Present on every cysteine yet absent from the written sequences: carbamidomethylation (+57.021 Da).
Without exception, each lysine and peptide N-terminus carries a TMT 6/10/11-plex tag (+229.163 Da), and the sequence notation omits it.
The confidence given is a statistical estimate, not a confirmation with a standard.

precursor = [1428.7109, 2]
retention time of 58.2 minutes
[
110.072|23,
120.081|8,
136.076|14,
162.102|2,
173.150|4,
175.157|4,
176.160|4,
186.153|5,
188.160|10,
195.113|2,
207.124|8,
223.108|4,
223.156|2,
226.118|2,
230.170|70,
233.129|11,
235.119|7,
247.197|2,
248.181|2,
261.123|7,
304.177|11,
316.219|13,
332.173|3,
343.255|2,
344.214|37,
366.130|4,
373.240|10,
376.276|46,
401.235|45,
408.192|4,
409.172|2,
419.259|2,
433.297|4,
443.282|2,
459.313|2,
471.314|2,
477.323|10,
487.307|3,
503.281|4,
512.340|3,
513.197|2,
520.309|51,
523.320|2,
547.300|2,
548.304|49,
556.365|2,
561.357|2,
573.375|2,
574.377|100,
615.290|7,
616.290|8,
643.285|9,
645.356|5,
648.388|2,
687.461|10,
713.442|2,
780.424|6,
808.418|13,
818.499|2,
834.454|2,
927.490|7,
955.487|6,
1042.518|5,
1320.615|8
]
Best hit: NGFPYFSYDLGSGDTSTMIPTK
Match confidence: near certain
Modified residues: only the fixed ones; Chemical formula: C124[13C]8H196N26[15N]2O40S; Calculated monoisotopic mass: 2855.4093 Da; Mass error: -0.7 ppm; Backbone bonds with an ion: 13 of 21; Protein: Laminin subunit alpha-2 (Lama2, Q60675); Position in protein: 2816-2837; Taxon: Mus musculus; Residues the ladder does not order: Y8-D9, L10-T17
Ions assigned: 574.377 -> y3, 230.170 -> intact tag, 520.309 -> a3, 548.304 -> b3, 376.276 -> y1, 401.235 -> b2, 344.214 -> b1, 136.076 -> Y immonium, 316.219 -> a1, 808.418 -> b5, 233.129 -> int. PY-CO, 687.461 -> y4, 477.323 -> y2, 373.240 -> a2, 1320.615 -> b9, 120.081 -> F immonium, 261.123 -> int. PY, 927.490 -> a6, 955.487 -> b6, 780.424 -> a5, 645.356 -> b4, 1042.518 -> b7, 366.130 -> int. SYD, 408.192 -> int. FPY, 513.197 -> int. FSYD, 818.499 -> y5, 556.365 -> y3-H2O, 459.313 -> y2-H2O

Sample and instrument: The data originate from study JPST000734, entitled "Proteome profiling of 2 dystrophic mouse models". The sample originates from Mus musculus. The sample: strain: C57BL/6 background; material: tibialis anterior muscle; health: mixed: healthy and Duchenne muscular dystrophy models; multiplexed genotypes: wild type, mdx, mdx52 (3 mice each); fraction: IEF fraction 22. Enzymatic digestion was performed using trypsin. Mass spectrometer: Q Exactive. Fragmentation method: HCD.